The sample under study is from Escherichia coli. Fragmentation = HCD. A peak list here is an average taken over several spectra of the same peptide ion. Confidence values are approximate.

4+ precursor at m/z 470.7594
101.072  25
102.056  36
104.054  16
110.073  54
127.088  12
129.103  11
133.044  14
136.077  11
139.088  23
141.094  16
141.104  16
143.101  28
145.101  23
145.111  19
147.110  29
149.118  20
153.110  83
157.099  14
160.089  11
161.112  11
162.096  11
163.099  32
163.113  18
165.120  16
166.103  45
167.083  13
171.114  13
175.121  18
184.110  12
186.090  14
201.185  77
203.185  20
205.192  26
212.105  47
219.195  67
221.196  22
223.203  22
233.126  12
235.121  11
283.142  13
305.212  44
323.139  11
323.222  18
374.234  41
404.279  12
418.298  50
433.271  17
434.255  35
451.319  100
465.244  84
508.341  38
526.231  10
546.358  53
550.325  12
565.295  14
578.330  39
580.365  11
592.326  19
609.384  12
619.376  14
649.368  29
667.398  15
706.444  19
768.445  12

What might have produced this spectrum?
(itraq8)-C(cam)LAPNAGGEPTGK(itraq8) [high, 99%]

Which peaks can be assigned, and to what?
102.056 = imm E, 133.044 = imm C(cam), 305.212 = whole tag, 451.319 = y1, 465.244 = b1, 508.341 = y2, 578.330 = b2, 609.384 = y3, 649.368 = b3, 706.444 = y4

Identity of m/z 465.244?
Ion b1 is the peak at m/z 465.244: the first residue (C), charge 1+.

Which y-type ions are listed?
y1, y2, y3 and y4.

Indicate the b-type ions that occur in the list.
b1, b2 and b3.

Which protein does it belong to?
Superoxide dismutase [Fe] (sodB, P0AGD3), residues 80 to 92.